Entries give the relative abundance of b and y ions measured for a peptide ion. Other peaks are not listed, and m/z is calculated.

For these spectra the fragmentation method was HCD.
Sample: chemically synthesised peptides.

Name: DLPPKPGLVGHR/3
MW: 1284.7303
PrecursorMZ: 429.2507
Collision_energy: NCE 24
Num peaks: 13
175.119 2 y1
185.103 1 y3(2+)
229.118 8 b2
234.638 1 y4(2+)
368.217 3 y7(2+)
369.199 4 y3
432.264 3 y8(2+)
468.268 2 y4
480.791 13 y9(2+)
529.317 100 y10(2+)
735.426 10 y7
863.521 1 y8
960.574 1 y9

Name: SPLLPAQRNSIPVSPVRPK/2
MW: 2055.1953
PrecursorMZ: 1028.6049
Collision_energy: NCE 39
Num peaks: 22
147.113 12 y1
185.092 46 b2
244.166 19 y2
298.176 100 b3
400.267 6 y3
411.260 21 b4
596.388 10 y5
683.420 8 y6
739.434 4 y13(2+)
823.478 17 y15(2+)
863.510 10 b8
879.541 46 y8
880.021 6 y16(2+)
907.026 23 b17(2+)
955.552 6 b18(2+)
992.625 10 y9
1064.585 12 b10
1079.657 11 y10
1177.669 17 b11
1193.700 12 y11
1373.790 7 b13
1460.822 12 b14

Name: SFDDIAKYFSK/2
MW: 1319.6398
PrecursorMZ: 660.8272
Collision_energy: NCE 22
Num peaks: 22
147.113 27 y1
234.145 47 y2
235.108 54 b2
350.135 32 b3
381.213 21 y3
428.750 3 y7(2+)
465.162 56 b4
486.263 39 y8(2+)
543.777 95 y9(2+)
544.277 92 y4
578.246 32 b5
617.311 24 y10(2+)
649.283 24 b6
672.372 40 y5
743.409 100 y6
777.378 8 b7
856.493 27 y7
940.441 13 b8
971.520 26 y8
1086.547 61 y9
1087.510 47 b9
1174.542 20 b10

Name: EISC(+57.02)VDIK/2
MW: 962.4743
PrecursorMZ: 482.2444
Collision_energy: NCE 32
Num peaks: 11
147.113 28 y1
243.134 6 b2
260.197 58 y2
317.665 6 y5(2+)
361.181 7 y6(2+)
375.224 30 y3
417.723 1 y7(2+)
474.292 34 y4
634.323 26 y5
721.355 100 y6
834.439 2 y7

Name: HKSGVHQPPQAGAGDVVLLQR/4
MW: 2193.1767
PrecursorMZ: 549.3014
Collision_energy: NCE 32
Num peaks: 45
175.119 14 y1
177.100 1 b3(2+)
208.634 1 y3(2+)
265.176 4 y4(2+)
266.161 7 b2
303.178 18 y2
314.711 3 y5(2+)
323.675 1 b6(2+)
353.193 1 b3
364.245 1 y6(2+)
366.193 8 b10(3+)
387.704 6 b7(2+)
389.872 6 b11(3+)
408.879 11 b12(3+)
416.262 55 y3
432.558 3 b13(3+)
436.230 6 b8(2+)
451.565 2 b14(3+)
484.757 6 b9(2+)
489.908 8 b15(3+)
509.283 2 b5
522.931 1 b16(3+)
529.346 97 y4
548.786 43 b10(2+)
584.305 18 b11(2+)
612.815 44 b12(2+)
628.414 77 y5
646.342 7 b6
648.334 14 b13(2+)
676.845 10 b14(2+)
710.899 2 y14(2+)
727.482 11 y6
734.358 100 b15(2+)
774.401 26 b7
783.892 39 b16(2+)
833.426 14 b17(2+)
842.509 6 y7
871.453 1 b8
889.968 2 b18(2+)
899.531 10 y8
968.506 1 b9
970.568 2 y9
1027.589 2 y10
1096.565 1 b10
1098.627 1 y11

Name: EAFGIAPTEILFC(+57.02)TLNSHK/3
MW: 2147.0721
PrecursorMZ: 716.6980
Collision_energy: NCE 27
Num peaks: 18
147.113 9 y1
201.087 33 b2
348.155 6 b3
371.204 16 y3
485.247 21 y4
503.742 10 y8(2+)
560.284 7 y9(2+)
589.298 13 b6
598.331 8 y5
699.378 26 y6
780.398 100 y13(2+)
859.409 61 y7
916.441 10 b9
1006.477 76 y8
1029.525 10 b10
1119.562 61 y9
1232.646 24 y10
1361.688 11 y11

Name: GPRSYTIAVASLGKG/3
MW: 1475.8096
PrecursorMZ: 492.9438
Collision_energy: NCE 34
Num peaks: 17
131.081 2 y3(2+)
155.081 5 b2
204.134 36 y2
261.156 72 y3
331.666 9 b6(2+)
374.240 18 y4
388.208 6 b7(2+)
423.727 10 b8(2+)
461.272 69 y5
532.309 100 y6
561.278 11 b5
631.377 45 y7
662.326 93 b6
702.414 44 y8
775.410 47 b7
846.447 82 b8
945.515 8 b9

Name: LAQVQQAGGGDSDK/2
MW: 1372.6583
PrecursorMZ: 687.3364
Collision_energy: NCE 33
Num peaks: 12
147.113 25 y1
262.140 11 y2
349.172 24 y3
412.255 17 b4
464.199 9 y4
521.220 19 y5
578.242 21 y6
635.263 93 y7
706.300 100 y8
834.359 47 y9
962.417 33 y10
1189.544 7 y12

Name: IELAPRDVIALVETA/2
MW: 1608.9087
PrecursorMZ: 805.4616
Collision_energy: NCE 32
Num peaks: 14
191.103 2 y2
243.134 37 b2
356.218 14 b3
427.255 10 b4
447.756 18 b8(2+)
504.298 39 b9(2+)
596.358 3 b11(2+)
680.409 3 b6
795.436 6 b7
894.504 35 b8
1007.588 100 b9
1078.625 3 b10
1183.668 8 y11
1367.789 4 y13

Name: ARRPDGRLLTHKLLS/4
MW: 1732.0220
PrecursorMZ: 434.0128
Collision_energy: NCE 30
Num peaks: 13
106.050 15 y1
110.071 9 Imm-H
192.627 6 b3(2+)
219.134 18 y2
270.488 2 b7(3+)
298.667 19 b5(2+)
425.246 20 b11(3+)
467.944 100 b12(3+)
505.639 49 b13(3+)
543.334 5 b14(3+)
596.326 6 b5
637.365 19 b11(2+)
701.413 3 b12(2+)

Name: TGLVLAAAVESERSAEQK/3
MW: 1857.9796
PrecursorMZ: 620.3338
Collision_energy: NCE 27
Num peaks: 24
147.113 3 y1
159.076 5 b2
272.160 30 b3
275.171 3 y2
371.229 12 b4
404.214 1 y3
467.733 1 y8(2+)
484.313 5 b5
532.254 1 y9(2+)
555.350 1 b6
581.789 4 y10(2+)
617.307 12 y11(2+)
652.826 29 y12(2+)
688.344 64 y13(2+)
744.886 100 y14(2+)
794.420 55 y15(2+)
847.427 1 y7
850.963 8 y16(2+)
879.473 6 y17(2+)
934.459 1 y8
1012.567 1 b11
1063.501 3 y9
1162.570 2 y10
1233.607 1 y11

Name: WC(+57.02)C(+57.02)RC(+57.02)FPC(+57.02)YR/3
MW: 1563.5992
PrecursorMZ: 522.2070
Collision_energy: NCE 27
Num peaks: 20
175.119 2 y1
298.136 12 y4(2+)
332.128 1 b4(2+)
338.182 2 y2
347.117 4 b2
371.671 1 y5(2+)
412.143 2 b5(2+)
485.678 3 b6(2+)
498.213 5 y3
529.737 4 y7(2+)
534.204 1 b7(2+)
595.266 42 y4
609.752 48 y8(2+)
614.219 1 b8(2+)
663.249 1 b4
689.767 100 y9(2+)
742.334 2 y5
823.280 1 b5
902.365 1 y6
970.348 2 b6